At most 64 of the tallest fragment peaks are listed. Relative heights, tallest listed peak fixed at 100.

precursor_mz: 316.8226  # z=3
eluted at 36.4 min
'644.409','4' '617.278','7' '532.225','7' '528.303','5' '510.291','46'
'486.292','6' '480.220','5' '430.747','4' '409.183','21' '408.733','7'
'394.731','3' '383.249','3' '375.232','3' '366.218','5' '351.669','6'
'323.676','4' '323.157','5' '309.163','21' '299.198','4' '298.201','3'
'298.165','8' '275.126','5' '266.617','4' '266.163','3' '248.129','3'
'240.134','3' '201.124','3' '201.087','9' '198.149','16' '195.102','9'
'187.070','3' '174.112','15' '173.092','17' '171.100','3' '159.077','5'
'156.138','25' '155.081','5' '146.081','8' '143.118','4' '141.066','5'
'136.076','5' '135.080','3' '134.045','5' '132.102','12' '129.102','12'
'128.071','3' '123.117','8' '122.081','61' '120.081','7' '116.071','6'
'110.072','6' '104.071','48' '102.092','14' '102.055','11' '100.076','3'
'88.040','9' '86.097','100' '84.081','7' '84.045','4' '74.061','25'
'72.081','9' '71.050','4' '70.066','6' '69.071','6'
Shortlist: {"AEHHGIGDL": 0.98}
Monoisotopic mass: 947.4461 Da; Precursor error: -0.1 ppm; Bonds covered: 5 of 8; Protein match: Treslin (TICRR, Q7Z2Z1); Protein positions: 1470-1478; Organism: Homo sapiens; Neutral mass: 947.446 Da; Residues whose order the peaks leave open: A1-E2, H3-G5
Explained peaks:
84.05  imm. E-H2O
86.10  imm. L/I
88.04  imm. D
102.06  imm. E
110.07  imm. H
132.10  y1
173.09  a2
201.09  b2
266.62  b5++
323.16  b6++
351.67  b7++
409.18  b8++
532.23  b5

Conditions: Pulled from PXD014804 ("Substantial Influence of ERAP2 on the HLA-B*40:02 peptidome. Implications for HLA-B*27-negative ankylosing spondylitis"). Taxonomy: Homo sapiens. The study asks how the aminopeptidase ERAP2 shapes the peptide repertoire presented by HLA-B*40:02, an MHC class I allele linked to ankylosing spondylitis. HLA-B*40:02-bound peptides from wild-type and CRISPR ERAP2-knockout C1R-B*40:02 transfectant cells were compared by label-free quantitative LC-MS/MS, with three independent preparations per cell line. Conditions of this sample: strain: HMy2.C1R transfected with HLA-B*40:02; material: B lymphoblastoid cells; extract: HLA class I-bound peptides (W6/32 immunoaffinity, acid elution). No protease was added before measurement. Fragmentation: HCD; instrument: Q Exactive.